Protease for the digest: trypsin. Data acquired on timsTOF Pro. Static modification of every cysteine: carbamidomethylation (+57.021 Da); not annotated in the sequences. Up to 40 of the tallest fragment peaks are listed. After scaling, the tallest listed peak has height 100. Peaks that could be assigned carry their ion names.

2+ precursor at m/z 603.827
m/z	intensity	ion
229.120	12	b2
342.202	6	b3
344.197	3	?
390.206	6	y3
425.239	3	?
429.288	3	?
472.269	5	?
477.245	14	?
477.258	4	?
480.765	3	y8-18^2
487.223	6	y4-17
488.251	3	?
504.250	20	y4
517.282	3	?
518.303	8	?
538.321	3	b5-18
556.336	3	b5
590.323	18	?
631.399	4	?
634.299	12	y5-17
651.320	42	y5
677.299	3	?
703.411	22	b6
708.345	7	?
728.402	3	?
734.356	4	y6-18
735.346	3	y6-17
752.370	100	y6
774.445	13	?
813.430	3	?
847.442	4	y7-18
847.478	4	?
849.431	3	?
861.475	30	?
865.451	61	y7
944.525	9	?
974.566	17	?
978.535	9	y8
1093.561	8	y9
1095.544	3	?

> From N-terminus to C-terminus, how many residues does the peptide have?
Number of residues: 10.

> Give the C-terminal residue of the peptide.
Arginine (R).

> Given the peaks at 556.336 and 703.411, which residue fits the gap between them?
It works out to 147.075, which fits phenylalanine (F) (residue mass 147.068).

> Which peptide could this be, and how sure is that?
IDILTFNQSR 0.99